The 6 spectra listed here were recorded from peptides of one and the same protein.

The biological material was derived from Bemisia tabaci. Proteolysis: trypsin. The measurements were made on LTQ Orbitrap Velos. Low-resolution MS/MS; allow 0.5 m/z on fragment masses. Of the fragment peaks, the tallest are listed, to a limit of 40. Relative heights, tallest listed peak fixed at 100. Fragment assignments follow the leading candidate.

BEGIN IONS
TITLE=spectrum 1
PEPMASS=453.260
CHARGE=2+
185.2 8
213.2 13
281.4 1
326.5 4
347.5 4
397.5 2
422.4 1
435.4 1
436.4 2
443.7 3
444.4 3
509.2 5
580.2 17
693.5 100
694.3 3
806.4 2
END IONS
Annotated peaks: 693.5 [y7]; 580.2 [y6]; 213.2 [b2]; 185.2 [a2]; 509.2 [y5]; 347.5 [y7(2+)]; 326.5 [b3]; 444.4 [parent-H2O(2+)]; 397.5 [b4]
Best candidate: VLIASSGMK, probability 99%

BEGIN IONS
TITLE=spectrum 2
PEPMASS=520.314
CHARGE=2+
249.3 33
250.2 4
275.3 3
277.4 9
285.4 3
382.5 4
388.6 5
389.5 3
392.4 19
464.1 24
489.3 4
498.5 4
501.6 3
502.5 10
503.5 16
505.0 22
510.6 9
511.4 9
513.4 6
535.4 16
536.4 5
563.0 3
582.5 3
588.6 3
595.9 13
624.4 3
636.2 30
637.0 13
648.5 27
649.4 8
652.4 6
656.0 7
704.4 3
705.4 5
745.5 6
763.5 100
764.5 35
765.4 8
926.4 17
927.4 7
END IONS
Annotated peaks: 763.5 [y6]; 764.5 [y6+i]; 249.3 [a2]; 648.5 [y5]; 464.1 [y7(2+)]; 392.4 [b3]; 926.4 [y7]; 535.4 [y4]; 277.4 [b2]; 511.4 [parent-H2O(2+)]; 649.4 [y5+i]; 927.4 [y7+i]; 745.5 [y6-H2O]; 652.4 [b5]; 536.4 [y4+i]; 388.6 [y3]; 382.5 [y6(2+)]; 624.4 [a5]; 275.3 [y2]
Best candidate: LYDLFLKK, probability 99%

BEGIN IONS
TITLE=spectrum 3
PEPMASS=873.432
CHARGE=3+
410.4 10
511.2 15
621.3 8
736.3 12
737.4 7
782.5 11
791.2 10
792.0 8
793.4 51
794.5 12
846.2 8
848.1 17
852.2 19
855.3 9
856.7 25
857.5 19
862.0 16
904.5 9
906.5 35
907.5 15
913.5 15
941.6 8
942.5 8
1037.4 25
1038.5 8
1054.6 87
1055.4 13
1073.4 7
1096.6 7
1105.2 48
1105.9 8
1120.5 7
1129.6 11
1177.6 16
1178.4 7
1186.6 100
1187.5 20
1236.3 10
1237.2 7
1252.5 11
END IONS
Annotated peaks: 1186.6 [y21(2+)]; 1054.6 [y19(2+)]; 793.4 [y7]; 1105.2 [y20(2+)]; 906.5 [y8]; 856.7 [b15(2+)]; 1037.4 [y9]; 907.5 [y8+i]; 913.5 [b16(2+)]; 511.2 [b4]; 736.3 [y6]; 794.5 [y7+i]; 782.5 [b14-H2O(2+)]; 1252.5 [y11]; 1129.6 [b20(2+)]; 1236.3 [y22(2+)]; 791.2 [b14(2+)]; 904.5 [b16-H2O(2+)]; 1038.5 [y9+i]; 621.3 [y5]; 941.6 [y17(2+)]; 1120.5 [b20-H2O(2+)]; 1073.4 [b19(2+)]
Best candidate: M(+15.99)VYTPEEAKETASQMIGDFLITK, probability 99%

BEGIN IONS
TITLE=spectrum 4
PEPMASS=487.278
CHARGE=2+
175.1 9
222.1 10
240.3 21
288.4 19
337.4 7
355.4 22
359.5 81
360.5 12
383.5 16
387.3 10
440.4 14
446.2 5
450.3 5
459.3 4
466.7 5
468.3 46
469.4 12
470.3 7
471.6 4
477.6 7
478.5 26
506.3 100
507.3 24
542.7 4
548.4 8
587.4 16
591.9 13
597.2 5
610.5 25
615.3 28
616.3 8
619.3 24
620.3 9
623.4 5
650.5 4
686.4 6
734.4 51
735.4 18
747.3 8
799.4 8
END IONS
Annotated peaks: 506.3 [y4]; 359.5 [y3]; 734.4 [y6]; 468.3 [b4]; 615.3 [b5]; 478.5 [parent-H2O(2+)]; 507.3 [y4+i]; 619.3 [y5]; 240.3 [b2]; 288.4 [y2]; 735.4 [y6+i]; 469.4 [b4+i]; 360.5 [y3+i]; 222.1 [b2-H2O]; 620.3 [y5+i]; 175.1 [y1]; 799.4 [b7]; 616.3 [b5+i]; 686.4 [b6]; 450.3 [b4-H2O]; 597.2 [b5-H2O]
Best candidate: (-17.03)-QKDLFALR, probability 99%

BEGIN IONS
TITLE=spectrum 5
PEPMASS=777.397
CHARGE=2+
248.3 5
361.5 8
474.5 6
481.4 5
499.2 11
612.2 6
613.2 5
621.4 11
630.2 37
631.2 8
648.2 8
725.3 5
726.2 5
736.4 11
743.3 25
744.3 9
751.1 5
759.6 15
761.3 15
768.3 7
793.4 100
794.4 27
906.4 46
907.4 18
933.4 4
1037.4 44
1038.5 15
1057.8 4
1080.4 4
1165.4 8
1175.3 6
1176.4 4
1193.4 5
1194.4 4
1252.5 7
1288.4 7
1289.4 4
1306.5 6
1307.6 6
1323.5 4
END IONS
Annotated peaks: 793.4 [y7]; 906.4 [y8]; 1037.4 [y9]; 630.2 [b6-H2O]; 794.4 [y7+i]; 743.3 [b7-H2O]; 907.4 [y8+i]; 1038.5 [y9+i]; 761.3 [b7]; 736.4 [y6]; 499.2 [b5-H2O]; 621.4 [y5]; 648.2 [b6]; 1252.5 [y11]; 768.3 [parent-H2O(2+)]; 1288.4 [b12-H2O]; 1175.3 [b11-H2O]; 474.5 [y4]; 248.3 [y2]; 1193.4 [b11]; 1080.4 [b10]; 1194.4 [b11+i]; 933.4 [b9]; 1323.5 [y12]
Best candidate: ETASQMIGDFLITK, probability 99%

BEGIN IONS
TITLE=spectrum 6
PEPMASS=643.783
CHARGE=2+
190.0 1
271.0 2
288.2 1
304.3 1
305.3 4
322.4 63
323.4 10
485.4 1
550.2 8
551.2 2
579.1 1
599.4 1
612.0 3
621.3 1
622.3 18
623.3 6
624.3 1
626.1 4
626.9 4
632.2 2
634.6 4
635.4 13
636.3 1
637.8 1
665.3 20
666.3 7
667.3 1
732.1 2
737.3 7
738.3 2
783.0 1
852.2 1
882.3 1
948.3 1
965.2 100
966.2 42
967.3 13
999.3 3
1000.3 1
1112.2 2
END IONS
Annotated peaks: 965.2 [b8]; 322.4 [y2]; 966.2 [b8+i]; 665.3 [b5]; 622.3 [y5]; 550.2 [b4]; 737.3 [y6]; 666.3 [b5+i]; 623.3 [y5+i]; 305.3 [y2-NH3]; 999.3 [y8]; 738.3 [y6+i]; 551.2 [b4+i]; 1000.3 [y8+i]
Best candidate: MRFDDNADFR, probability 99%

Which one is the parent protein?
Succinate--CoA ligase [ADP-forming] subunit beta, mitochondrial (BEMITA_LOCUS5325, A0A9P0A829).

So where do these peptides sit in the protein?
MVYTPEEAKETASQMIGDFLITK (109-131), ETASQMIGDFLITK (118-131), LYDLFLKK (230-237), MRFDDNADFR (262-271), QKDLFALR (272-279), VLIASSGMK (405-413).

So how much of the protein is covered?
58 of 450 residues (13%).